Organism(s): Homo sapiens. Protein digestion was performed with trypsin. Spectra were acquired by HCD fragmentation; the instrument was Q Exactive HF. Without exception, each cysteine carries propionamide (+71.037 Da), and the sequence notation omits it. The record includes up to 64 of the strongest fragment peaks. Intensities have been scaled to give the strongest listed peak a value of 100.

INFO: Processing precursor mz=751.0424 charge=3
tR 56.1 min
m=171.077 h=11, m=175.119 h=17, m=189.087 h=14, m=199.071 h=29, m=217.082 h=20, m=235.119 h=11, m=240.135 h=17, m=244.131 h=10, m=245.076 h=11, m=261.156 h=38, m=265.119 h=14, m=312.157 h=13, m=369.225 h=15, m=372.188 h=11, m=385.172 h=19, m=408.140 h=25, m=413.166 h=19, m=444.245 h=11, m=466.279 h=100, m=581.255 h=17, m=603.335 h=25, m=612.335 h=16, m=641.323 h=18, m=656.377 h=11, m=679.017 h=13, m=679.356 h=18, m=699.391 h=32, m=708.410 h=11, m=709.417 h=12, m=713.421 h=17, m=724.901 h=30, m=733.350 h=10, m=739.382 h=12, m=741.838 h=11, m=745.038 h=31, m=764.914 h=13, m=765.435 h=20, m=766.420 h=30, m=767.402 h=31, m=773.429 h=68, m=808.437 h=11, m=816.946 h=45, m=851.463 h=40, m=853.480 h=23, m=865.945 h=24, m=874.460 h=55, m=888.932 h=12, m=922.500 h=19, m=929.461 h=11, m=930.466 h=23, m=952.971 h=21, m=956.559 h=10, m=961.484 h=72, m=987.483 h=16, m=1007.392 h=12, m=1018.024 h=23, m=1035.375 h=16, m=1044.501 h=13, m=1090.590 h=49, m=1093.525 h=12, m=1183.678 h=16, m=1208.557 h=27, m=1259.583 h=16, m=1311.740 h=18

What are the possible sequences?
#1 ESLCDSPHQNLSRPLLENK [confident]

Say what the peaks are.
189.087 (a2) | 199.071 (b2-H2O) | 217.082 (b2) | 235.119 (internal-PH) | 244.131 (y2-NH3) | 261.156 (y2) | 312.157 (b3-H2O) | 372.188 (y3-H2O) | 641.323 (y16+++) | 656.377 (y11++) | 679.017 (y17+++) | 679.356 (y17+++ isotope) | 713.421 (y6) | 724.901 (y12++) | 745.038 (prec-H2O+++) | 764.914 (y13-NH3++) | 773.429 (y13++) | 808.437 (y14-NH3++) | 816.946 (y14++) | 865.945 (y15-NH3++) | 874.460 (y15++) | 952.971 (y16-NH3++) | 956.559 (y8) | 961.484 (y16++) | 987.483 (b17-NH3++) | 1018.024 (y17++) | 1044.501 (b18-NH3++) | 1183.678 (y10) | 1311.740 (y11)